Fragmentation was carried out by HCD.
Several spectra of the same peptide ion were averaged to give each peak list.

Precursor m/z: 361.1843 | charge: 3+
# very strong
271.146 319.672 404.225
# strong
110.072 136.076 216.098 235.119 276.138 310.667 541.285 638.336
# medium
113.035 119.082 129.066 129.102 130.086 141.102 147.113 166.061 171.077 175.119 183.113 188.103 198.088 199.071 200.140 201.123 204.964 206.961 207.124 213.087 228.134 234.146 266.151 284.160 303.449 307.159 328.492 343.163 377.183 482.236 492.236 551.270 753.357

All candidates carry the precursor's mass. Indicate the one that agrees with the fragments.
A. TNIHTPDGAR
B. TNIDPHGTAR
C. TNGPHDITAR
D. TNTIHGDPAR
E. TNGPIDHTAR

Chosen: B (TNIDPHGTAR).

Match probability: 0.99
Assigned peaks: 319.672: y6^2 | 271.146: y5^2 | 404.225: y4 | 638.336: y6 | 216.098: b2 | 310.667: y6-H2O^2 | 110.072: imm H | 541.285: y5 | 235.119: PH internal | 200.140: NI-CO internal | 175.119: y1 | 207.124: PH-CO internal | 228.134: NI internal | 753.357: y7 | 482.236: y9-NH3^2 | 377.183: y7^2 | 213.087: DP internal | 199.071: b2-NH3 | 198.088: b2-H2O | 188.103: a2 | 343.163: NID internal